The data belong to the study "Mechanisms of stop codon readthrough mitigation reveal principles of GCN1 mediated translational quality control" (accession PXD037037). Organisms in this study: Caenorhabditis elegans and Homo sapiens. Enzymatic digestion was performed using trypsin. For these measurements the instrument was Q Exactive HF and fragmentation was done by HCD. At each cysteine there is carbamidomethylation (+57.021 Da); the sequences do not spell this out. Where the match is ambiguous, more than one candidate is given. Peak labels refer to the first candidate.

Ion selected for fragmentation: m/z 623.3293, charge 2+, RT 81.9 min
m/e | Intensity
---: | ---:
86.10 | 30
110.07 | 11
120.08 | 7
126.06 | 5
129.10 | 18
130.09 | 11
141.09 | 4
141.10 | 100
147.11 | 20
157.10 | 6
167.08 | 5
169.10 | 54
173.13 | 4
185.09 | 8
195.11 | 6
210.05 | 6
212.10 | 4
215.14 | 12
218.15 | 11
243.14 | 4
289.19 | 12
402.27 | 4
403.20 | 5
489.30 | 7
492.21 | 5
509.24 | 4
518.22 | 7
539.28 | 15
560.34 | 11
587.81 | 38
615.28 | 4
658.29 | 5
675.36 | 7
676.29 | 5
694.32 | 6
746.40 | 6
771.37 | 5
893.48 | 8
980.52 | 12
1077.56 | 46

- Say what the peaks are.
  y1 +K 147.11
y2 +A 218.15
y3 +A 289.19
y4 +I 402.27
y5 +S 489.30
y6 +A 560.34
y7 +D 675.36
y8 +A 746.40
y9 +F 893.48
y11 +PS 1077.56
y11++ 539.28
y12++ +P 587.81
b2 +AP 169.10
y1-H2O 129.10
y1-NH3 130.09
a2 141.10
int PS-CO 157.10
int PS-H2O 167.08
int PS 185.09
int PP 195.11
int PSFA 403.20
int PSFAD 518.22
int PPSFAD 615.28
immonium L/I 86.10
immonium F 120.08

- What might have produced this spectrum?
  APPSFADASIAAK
Match probability: 99%
Not ruled out: n/a

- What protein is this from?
  F-ATPase gamma subunit (CELE_Y69A2AR.18, Q95XJ0, Caenorhabditis elegans), residues 161 to 173.

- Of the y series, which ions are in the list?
  y1, y2, y3, y4, y5, y6, y7, y8, y9, y11 and y12.